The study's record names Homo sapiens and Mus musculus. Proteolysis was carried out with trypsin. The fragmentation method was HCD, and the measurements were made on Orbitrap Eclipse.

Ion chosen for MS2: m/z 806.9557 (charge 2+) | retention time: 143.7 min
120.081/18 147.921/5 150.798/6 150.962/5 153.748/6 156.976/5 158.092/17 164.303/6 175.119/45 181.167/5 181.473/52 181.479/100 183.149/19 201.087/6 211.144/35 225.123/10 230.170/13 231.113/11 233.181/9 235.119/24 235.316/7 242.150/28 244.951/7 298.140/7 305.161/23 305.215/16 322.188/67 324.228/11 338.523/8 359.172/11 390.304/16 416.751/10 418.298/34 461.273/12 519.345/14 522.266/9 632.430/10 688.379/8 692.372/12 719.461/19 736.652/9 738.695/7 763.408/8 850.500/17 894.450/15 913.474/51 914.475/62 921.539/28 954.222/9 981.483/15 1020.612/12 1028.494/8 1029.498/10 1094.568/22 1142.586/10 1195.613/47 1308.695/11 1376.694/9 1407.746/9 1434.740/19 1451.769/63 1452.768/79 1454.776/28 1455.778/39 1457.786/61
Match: (tmtpro)-LTLSMAVAAEFR
P(correct): 0.99
Molecular formula: C66[13C]7H122N16[15N]2O20S; Intensity explained: 36%; Backbone bonds with an ion: 10 of 11; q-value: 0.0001; Residues the ladder does not order: A9-E10
What each peak is: 175.119 y1, 322.188 y2, 522.266 y4, 692.372 y6, 763.408 y7, 894.450 y8, 981.483 y9, 1094.568 y10, 1195.613 y11, 418.298 b1, 519.345 b2, 632.430 b3, 719.461 b4, 850.500 b5, 921.539 b6, 1020.612 b7, 158.092 y1-NH3, 305.161 y2-NH3, 390.304 a1, 242.150 AVA internal, 120.081 imm. F, 305.215 intact tag